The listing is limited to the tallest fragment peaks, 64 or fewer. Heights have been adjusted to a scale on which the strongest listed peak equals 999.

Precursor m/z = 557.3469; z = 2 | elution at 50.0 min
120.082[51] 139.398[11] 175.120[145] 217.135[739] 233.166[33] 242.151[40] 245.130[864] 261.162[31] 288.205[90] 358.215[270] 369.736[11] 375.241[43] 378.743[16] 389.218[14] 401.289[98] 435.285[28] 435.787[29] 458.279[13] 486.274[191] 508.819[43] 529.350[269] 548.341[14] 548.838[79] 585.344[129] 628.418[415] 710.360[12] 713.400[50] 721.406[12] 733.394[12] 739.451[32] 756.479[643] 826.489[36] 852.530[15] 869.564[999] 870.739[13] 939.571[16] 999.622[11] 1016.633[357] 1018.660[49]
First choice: PFLQVQILR 0.99
Mods: none; Formula: C53H88N14O12; Error: +7.7 ppm; Protein: AP-1 complex subunit gamma-like 2 (AP1G2, O75843); Taxon: Homo sapiens; Precursor neutral mass: 1112.679 Da; Order taken from the database: none
Labelled peaks: F immonium at 120.082, y1 at 175.120, a2 at 217.135, internal FL-CO at 233.166, internal LQ at 242.151, b2 at 245.130, internal FL at 261.162, y2 at 288.205, b3 at 358.215, y6++ at 378.743, internal FLQ at 389.218, y3 at 401.289, y7++ at 435.285, y7++ M+1 at 435.787, a4 at 458.279, b4 at 486.274, y8++ at 508.819, y4 at 529.350, parent-H2O++ at 548.341, parent-NH3++ at 548.838, b5 at 585.344, y5 at 628.418, b6 at 713.400, y6-NH3 at 739.451, y6 at 756.479, b7 at 826.489, y7-NH3 at 852.530, y7 at 869.564, b8 at 939.571, y8 at 1016.633

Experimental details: The sample analysed here came from Homo sapiens. The data were collected using HCD fragmentation.